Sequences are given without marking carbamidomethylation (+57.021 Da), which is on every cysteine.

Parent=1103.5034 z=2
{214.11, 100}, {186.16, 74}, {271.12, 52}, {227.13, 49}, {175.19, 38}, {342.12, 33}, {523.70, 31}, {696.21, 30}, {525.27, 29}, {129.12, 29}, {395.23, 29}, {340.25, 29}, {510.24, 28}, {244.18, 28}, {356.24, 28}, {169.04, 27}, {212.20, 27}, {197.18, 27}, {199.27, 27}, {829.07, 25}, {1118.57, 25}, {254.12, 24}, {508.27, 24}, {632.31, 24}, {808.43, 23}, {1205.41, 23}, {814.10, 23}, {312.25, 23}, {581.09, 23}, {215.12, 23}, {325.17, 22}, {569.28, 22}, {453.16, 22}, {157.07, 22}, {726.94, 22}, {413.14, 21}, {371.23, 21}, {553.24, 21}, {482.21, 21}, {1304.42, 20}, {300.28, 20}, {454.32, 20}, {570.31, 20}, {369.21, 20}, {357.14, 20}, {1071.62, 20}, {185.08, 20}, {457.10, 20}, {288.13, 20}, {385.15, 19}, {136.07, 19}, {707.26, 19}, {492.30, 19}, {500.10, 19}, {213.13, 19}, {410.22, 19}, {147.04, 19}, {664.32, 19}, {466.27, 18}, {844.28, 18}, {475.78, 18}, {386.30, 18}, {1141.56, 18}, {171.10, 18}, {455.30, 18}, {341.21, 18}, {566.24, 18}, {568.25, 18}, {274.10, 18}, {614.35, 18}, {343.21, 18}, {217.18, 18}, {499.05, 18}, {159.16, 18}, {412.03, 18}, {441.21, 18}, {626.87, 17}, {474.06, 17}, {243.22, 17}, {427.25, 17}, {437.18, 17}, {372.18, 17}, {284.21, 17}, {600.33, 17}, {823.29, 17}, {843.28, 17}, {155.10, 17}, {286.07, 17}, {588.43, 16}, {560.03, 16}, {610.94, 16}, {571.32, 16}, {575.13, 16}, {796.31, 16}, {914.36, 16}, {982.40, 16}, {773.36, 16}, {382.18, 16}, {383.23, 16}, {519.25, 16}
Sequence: NVGIDPEIYSGFAFGM[+15.9949]GMER
Est. probability: 75%
Alternatives: NVGIDPEIYSGFAFGMGM[+15.9949]ER (confidence 25%)
Peaks accounted for under the best match:
175.19: y1
492.30: y4
696.21: y6
843.28: y7
914.36: y8
1118.57: y10
1205.41: y11
214.11: b2
271.12: b3
499.05: b5
157.07: y1-H2O
197.18: b2-NH3
254.12: b3-NH3
482.21: b5-NH3
707.26: b7-H2O
186.16: a2
243.22: a3
356.24: a4
568.25: a6
136.07: imm. Y

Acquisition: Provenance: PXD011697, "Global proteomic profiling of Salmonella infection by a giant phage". Taxonomy: Salmonella phage SPN3US. The protease here was trypsin. Acquisition was done on Orbitrap Fusion Lumos. Fragment m/z values are accurate only to about 0.5.